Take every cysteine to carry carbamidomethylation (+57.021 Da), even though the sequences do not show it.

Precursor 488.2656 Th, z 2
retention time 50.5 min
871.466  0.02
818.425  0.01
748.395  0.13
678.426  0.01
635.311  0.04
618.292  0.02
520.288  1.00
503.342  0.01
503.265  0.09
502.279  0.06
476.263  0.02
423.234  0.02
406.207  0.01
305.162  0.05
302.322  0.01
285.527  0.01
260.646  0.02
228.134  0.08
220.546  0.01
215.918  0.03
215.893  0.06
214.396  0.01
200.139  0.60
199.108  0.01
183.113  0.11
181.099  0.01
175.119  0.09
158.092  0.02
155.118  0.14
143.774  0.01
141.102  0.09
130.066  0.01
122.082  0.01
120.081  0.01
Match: NIIDPTFR (near certain, 99%)
Formula: C44H70N12O13; Monoisotopic mass: 974.5185 Da; Matched intensity: 79%; Bond coverage: 5 of 7; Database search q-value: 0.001; Taxon: Mus musculus; Residues the ladder does not order: N1-I2, T6-F7
Peak labels: 120.081 (Imm-F), 158.092 (y1-NH3), 175.119 (y1), 181.099 (internal PT-H2O), 199.108 (internal PT), 200.139 (a2), 228.134 (b2), 260.646 (y4 2+), 305.162 (y2-NH3), 406.207 (y3-NH3), 423.234 (y3), 502.279 (y4-H2O), 503.265 (y4-NH3), 520.288 (y4), 618.292 (y5-NH3), 635.311 (y5), 748.395 (y6)

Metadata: The biological source of the sample is Mus musculus. Conditions of this sample: material: urine; treatment: untreated (before hormone pellet); time: 0 weeks. Digestion of the proteins employed trypsin. Mass spectrometer: Q Exactive. Fragmentation method: HCD.